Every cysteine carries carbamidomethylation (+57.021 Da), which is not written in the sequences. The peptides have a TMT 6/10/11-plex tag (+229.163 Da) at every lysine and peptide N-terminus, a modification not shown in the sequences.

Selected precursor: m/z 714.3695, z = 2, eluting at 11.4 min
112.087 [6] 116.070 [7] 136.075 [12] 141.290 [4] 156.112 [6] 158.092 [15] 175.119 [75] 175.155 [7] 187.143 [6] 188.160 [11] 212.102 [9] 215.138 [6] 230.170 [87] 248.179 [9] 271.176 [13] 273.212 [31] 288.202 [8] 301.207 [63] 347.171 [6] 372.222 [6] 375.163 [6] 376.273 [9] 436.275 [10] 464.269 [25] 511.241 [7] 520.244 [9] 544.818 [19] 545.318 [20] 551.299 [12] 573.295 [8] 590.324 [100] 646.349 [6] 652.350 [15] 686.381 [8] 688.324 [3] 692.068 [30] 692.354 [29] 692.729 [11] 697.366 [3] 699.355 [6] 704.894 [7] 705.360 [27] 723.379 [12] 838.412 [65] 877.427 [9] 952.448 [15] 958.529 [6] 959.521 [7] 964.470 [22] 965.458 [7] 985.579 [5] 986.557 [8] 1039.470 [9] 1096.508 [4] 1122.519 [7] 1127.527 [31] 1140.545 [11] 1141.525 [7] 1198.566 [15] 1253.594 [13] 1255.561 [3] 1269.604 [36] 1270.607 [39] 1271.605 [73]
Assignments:
* 175.12 = y1 +R
* 288.20 = y2 +L
* 590.32 = y5 +NST
* 705.36 = y6 +D
* 877.43 = y8 +TA
* 964.47 = y9 +S
* 1127.53 = y10 +Y
* 301.21 = b1 +A
* 464.27 = b2 +Y
* 551.30 = b3 +S
* 652.35 = b4 +T
* 723.38 = b5 +A
* 838.41 = b6 +D
* 952.45 = b7 +N
* 1039.47 = b8 +S
* 1140.55 = b9 +T
* 158.09 = y1-17
* 271.18 = y2-17
* 372.22 = y3-17
* 573.30 = y5-17
* 688.32 = y6-17
* 1122.52 = b9-18
* 273.21 = a1
* 436.28 = a2
* 187.14 = int. TL-28
* 215.14 = int. TL
* 112.09 = Imm-R-17
* 136.08 = Imm-Y
* 230.17 = whole tag
Potential peptides:
1. AYSTADNSTLR (confidence 99%)
Molecular formula: C57[13C]4H99N16[15N]O22; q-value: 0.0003; Protein match: Alginate export family protein (D0Y83_01355, A0A5P6NA78); Protein's organism: Qipengyuania flava

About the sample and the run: Source organism: Qipengyuania flava. Protease for the digest: trypsin. The spectra come from Q Exactive Plus, and fragmentation was by HCD.